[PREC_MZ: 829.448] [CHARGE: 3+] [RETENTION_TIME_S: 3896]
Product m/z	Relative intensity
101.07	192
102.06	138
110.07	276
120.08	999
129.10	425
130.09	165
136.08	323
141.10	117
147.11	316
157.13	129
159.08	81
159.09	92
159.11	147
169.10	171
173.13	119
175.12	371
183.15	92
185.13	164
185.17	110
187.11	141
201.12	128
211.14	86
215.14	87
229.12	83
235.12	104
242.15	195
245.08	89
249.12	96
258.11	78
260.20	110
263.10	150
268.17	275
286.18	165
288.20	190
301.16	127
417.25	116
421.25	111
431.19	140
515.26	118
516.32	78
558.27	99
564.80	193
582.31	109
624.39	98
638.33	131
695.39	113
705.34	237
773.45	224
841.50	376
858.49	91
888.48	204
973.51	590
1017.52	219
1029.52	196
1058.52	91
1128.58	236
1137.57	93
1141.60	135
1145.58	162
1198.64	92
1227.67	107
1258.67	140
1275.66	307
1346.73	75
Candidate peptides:
- GSRPLLSFDPAFDELPHYALLK (90%)
Modifications: none
Molecular formula: C117H176N28O32
Calculated monoisotopic mass: 2485.3005 Da
Matched intensity: 41%
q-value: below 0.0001
Protein match: Ribosome biogenesis protein BRX1 homolog (BRIX1, Q8TDN6)
Protein positions: 161-182
Neutral mass: 2485.322 Da
Marked peaks: 102.06 = imm E, 110.07 = imm H, 120.08 = imm F, 129.10 = y(1)-H2O, 130.09 = y(1)-NH3, 136.08 = imm Y, 147.11 = y(1), 260.20 = y(2), 301.16 = b(3), 421.25 = y(7)++, 431.19 = internal FDPA, 582.31 = internal PHYAL, 624.39 = b(6), 695.39 = internal PHYALL, 841.50 = y(7), 858.49 = b(8), 973.51 = b(9), 1141.60 = b(11), 1198.64 = y(10)

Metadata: Recorded for this sample: organism: Homo sapiens; hepatitis C virus; strain: Huh7.5; material: cell lysate streptavidin pull-down; extract: biotinylated proteins, streptavidin enrichment, in-gel trypsin digest. Enzymatic digestion was performed using trypsin. These are HCD spectra acquired on Q Exactive.